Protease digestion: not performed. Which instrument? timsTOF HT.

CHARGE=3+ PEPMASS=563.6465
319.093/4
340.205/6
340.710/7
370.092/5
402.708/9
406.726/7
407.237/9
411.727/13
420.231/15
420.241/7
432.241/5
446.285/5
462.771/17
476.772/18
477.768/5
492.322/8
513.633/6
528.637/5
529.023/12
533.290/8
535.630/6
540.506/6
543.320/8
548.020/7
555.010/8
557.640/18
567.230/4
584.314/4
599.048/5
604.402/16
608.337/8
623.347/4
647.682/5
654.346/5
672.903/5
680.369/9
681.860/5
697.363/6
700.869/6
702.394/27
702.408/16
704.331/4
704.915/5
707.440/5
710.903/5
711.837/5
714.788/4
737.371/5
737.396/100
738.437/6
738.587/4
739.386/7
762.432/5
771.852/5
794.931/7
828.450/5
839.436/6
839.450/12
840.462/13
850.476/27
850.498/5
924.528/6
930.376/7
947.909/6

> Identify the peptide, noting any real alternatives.
GRIFLDHIGGTRLFS (0.99)

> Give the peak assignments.
mz,ion
623.35,y(5)
680.37,y(6)
737.40,y(7)
850.48,y(8)
608.34,y(11)²⁺
681.86,y(12)²⁺
702.39,b(6)
839.45,b(7)
420.23,b(7)²⁺
476.77,b(8)²⁺
584.31,b(11)²⁺
557.64,precursor-H2O³⁺

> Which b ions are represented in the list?
b6, b7, b8 and b11.

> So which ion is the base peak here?
The annotation at m/z 737.396 is y(7), which stands for the last 7 residues (GGTRLFS), charge 1+.

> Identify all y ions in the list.
y5, y6, y7, y8, y11 and y12.

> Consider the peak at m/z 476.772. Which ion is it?
m/z 476.772 is b(8)²⁺: the first 8 residues (GRIFLDHI), charge 2+.